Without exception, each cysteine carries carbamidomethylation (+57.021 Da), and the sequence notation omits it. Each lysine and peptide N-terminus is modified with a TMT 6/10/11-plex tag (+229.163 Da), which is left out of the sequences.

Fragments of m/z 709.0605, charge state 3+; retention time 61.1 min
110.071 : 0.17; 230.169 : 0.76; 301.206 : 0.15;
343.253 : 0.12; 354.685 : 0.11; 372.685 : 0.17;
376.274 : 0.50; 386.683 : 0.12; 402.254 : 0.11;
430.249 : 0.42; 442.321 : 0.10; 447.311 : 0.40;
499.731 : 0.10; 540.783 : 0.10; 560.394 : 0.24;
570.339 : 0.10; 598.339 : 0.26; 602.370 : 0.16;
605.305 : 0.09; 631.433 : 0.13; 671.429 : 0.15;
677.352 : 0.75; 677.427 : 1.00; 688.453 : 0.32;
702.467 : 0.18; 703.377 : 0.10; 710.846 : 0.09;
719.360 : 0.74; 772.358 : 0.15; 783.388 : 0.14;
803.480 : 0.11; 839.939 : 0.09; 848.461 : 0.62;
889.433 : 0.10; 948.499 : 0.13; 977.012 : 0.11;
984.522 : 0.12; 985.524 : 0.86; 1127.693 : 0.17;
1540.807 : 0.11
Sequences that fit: {"AEPAPNRDELDQLAK": "99%"}
PTMs: only the fixed ones; Calculated mass: 2124.1581 Da; Bond coverage: 10 of 14; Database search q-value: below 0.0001; Protein: Carboxypeptidase A1 (CPA1, A0ABI7WM76); Position in protein: 327-341; Organism: Felis catus
Matched peaks: 230.169 [intact tag], 719.360 [b11²⁺], 848.461 [y13²⁺], 376.274 [y1], 430.249 [b2], 447.311 [y2], 688.453 [y4], 598.339 [b4], 560.394 [y3], 301.206 [b1], 671.429 [y4-NH3], 783.388 [b12²⁺], 948.499 [b7-NH3], 803.480 [y5], 402.254 [a2], 703.377 [prec-NH3³⁺], 540.783 [b8²⁺], 570.339 [a4], 839.939 [b13²⁺], 605.305 [b9²⁺], 710.846 [b11-NH3²⁺]

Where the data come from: Sample species: Felis catus. Experimental condition: material: kidney cortex. enzyme=trypsin. Instrument used: Orbitrap Fusion Lumos.